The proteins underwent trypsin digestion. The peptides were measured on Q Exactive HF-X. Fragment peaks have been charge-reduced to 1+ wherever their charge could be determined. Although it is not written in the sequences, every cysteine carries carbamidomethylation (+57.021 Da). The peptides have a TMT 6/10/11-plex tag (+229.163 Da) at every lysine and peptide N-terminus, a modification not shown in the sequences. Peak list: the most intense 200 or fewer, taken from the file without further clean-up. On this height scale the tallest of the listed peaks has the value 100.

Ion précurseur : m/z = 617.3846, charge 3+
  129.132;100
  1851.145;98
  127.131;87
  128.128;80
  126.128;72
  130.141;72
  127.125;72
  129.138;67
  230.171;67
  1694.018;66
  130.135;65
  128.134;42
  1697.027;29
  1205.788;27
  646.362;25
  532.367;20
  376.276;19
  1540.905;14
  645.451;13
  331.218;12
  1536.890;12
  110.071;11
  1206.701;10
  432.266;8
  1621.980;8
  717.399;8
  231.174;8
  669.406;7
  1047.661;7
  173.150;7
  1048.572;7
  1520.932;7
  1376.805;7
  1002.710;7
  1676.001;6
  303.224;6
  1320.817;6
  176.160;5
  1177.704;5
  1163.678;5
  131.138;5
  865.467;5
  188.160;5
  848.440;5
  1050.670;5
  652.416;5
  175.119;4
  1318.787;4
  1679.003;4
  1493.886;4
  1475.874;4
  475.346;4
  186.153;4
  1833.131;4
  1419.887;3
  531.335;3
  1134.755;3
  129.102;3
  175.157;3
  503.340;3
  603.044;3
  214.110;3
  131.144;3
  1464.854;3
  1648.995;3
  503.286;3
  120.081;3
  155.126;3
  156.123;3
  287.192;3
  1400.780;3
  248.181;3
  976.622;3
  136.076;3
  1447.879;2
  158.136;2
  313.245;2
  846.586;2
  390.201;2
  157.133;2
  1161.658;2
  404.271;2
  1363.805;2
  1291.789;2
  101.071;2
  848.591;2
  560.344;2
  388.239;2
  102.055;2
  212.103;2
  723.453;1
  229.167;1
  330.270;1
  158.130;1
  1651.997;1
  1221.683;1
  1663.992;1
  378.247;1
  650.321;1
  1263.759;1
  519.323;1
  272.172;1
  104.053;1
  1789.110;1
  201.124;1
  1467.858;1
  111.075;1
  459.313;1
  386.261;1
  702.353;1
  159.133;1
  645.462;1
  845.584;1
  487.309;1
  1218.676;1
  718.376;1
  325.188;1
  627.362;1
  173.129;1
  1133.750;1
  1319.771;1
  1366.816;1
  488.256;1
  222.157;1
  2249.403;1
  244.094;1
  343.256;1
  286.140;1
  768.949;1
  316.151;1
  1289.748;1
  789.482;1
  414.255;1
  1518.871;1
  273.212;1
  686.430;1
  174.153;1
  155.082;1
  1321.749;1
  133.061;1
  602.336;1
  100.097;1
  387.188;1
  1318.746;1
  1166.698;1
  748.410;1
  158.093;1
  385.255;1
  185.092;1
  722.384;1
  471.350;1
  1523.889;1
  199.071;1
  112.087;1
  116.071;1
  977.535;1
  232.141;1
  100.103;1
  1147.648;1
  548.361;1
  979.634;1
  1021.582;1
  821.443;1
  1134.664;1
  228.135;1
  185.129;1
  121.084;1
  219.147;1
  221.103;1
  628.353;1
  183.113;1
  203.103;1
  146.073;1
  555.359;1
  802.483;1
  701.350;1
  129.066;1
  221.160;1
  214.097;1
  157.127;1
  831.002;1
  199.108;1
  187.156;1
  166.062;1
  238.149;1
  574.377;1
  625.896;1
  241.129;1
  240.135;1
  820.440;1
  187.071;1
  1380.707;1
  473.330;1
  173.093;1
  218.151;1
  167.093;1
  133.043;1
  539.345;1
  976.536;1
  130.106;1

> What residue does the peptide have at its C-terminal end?
It is lysine (K).

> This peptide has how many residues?
Length: 11 residues.

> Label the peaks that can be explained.
  376.276 y1
  475.346 y2
  532.367 y3
  645.451 y4
  1002.710 y5
  1133.750 y6
  331.218 b1
  432.266 b2
  531.335 b3
  646.362 b4
  717.399 b5
  848.440 b6
  1318.787 b8
  414.255 b2-H2O
  628.353 b4-H2O
  303.224 a1
  404.271 a2
  503.340 a3
  820.440 a6
  286.140 internal VDA
  316.151 internal TVD
  387.188 internal TVDA
  560.344 internal AMK
  104.053 imm. M
  230.171 tag ion
  126.128 reporter ion
  127.125 reporter ion
  127.131 reporter ion
  128.128 reporter ion
  128.134 reporter ion
  129.132 reporter ion
  129.138 reporter ion
  130.135 reporter ion
  130.141 reporter ion
  131.138 reporter ion
  131.144 reporter ion
  231.174 tag ion 13C

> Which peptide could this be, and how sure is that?
TTVDAMKLGVK
ID confidence: 99%

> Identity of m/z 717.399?
You are looking at b5 at m/z 717.399, which corresponds to the first 5 residues (TTVDA), charge 1+.

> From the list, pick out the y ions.
y1, y2, y3, y4, y5 and y6.

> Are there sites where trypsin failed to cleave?
The sequence shows 1: after K7.